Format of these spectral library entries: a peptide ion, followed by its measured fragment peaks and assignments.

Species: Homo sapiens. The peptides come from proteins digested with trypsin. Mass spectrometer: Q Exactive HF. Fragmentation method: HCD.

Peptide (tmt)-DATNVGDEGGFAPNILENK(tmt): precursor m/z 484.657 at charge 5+
[
120.081 [100] = immonium F
124.087 [22]
159.092 [18]
167.082 [12]
184.108 [12] = internal PN-CO
212.103 [79] = internal PN
230.170 [63] = cleaved tag
245.077 [8] = internal DE
250.139 [9]
280.166 [10]
325.187 [25] = internal PNI
345.197 [30] = b1
376.276 [68] = y1
384.296 [8]
388.239 [11] = a2
393.234 [8]
416.234 [33] = b2
442.247 [23]
470.758 [34]
473.256 [8]
473.292 [13] = y2-NH3
487.308 [10]
490.319 [56] = y2
499.271 [19] = b3-H2O
505.318 [14]
513.303 [11]
517.282 [32] = b3
527.301 [12]
601.351 [14] = y3-H2O
603.331 [16] = a4
613.315 [9] = b4-H2O
619.361 [59] = y3
631.325 [92] = b4
730.393 [16] = b5
732.413 [16]
732.446 [25] = y4
787.415 [9] = b6
885.414 [10] = b7-NH3
902.442 [12] = b7
1145.528 [11] = b10
]
Chance of being right: 99%

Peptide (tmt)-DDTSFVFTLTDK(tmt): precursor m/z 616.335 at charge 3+
[
110.072 [12]
120.081 [100] = immonium F
136.076 [10]
159.092 [5]
173.150 [4]
183.149 [4]
187.144 [8] = internal TL-CO
208.097 [6]
208.279 [5]
208.286 [5]
215.139 [4] = internal TL
230.170 [35] = cleaved tag
230.177 [12]
231.113 [7]
248.181 [4]
345.196 [5] = b1
376.276 [52] = y1
384.296 [11]
460.224 [14] = b2
481.349 [32]
487.274 [7]
487.307 [4]
489.361 [4]
491.303 [18] = y2
503.273 [6]
561.271 [8] = b3
572.324 [3]
592.351 [30] = y3
598.340 [5]
620.309 [8] = a4
630.293 [19] = b4-H2O
634.342 [4]
648.304 [32] = b4
705.435 [10] = y4
767.378 [24] = a5
777.362 [12] = b5-H2O
795.372 [50] = b5
806.483 [4] = y5
866.445 [5] = a6
894.441 [21] = b6
]
Chance of being right: 99%

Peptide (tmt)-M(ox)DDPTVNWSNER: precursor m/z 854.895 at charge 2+
[
158.092 [6] = y1-NH3
159.092 [21] = immonium W
173.150 [7]
175.119 [36] = y1
181.097 [6] = internal PT-H2O
186.153 [7]
199.108 [5] = internal PT
208.661 [9]
230.170 [59] = cleaved tag
230.176 [10]
285.212 [7]
301.129 [6] = internal NW
313.206 [6]
373.239 [5]
374.223 [17]
376.275 [5]
401.178 [6] = y3-NH3
412.219 [6] = internal PTVN
428.234 [36] = b2-CH4SO
471.276 [14]
505.236 [7] = y4
543.261 [100] = b3-CH4SO
607.259 [7] = b3
691.315 [6] = y5
741.361 [12] = b5-CH4SO
788.332 [6] = y6-NH3
805.358 [9] = b5
822.894 [16] = prec-CH4SO^2
823.395 [28] = prec-CH4SO^2 13C
840.429 [8] = b6-CH4SO
904.426 [11] = b6
954.472 [12] = b7-CH4SO
1058.500 [7]
1084.517 [9] = y9-H2O
1085.510 [10]
1102.527 [95] = y9
1217.554 [6] = y10
1218.556 [7] = y10 13C
1490.665 [8]
1491.663 [12]
]
Chance of being right: 99%

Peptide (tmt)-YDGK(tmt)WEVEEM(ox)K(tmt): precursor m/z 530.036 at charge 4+
[
110.072 [14]
136.076 [10] = immonium Y
158.092 [14]
158.118 [26]
159.092 [46] = immonium W
167.081 [9]
175.119 [29]
186.113 [13]
193.142 [10]
195.076 [18]
215.114 [25]
230.160 [19]
230.170 [86] = cleaved tag
230.176 [11]
271.202 [12]
299.196 [13]
333.695 [9]
376.276 [82] = y1
384.297 [9]
393.234 [9] = b1
447.776 [39]
459.313 [38] = y2-CH4SO
461.272 [9]
461.773 [93] = b4^2
484.288 [9]
508.261 [30] = b2
523.311 [14] = y2
540.816 [45]
554.813 [51] = b5^2
570.345 [14]
582.309 [9]
588.356 [26] = y3-CH4SO
605.337 [47]
619.335 [100] = b6^2
654.871 [9]
666.381 [28]
668.868 [10] = b7^2
699.387 [20]
717.398 [15] = y4-CH4SO
765.449 [9]
]
Chance of being right: 99%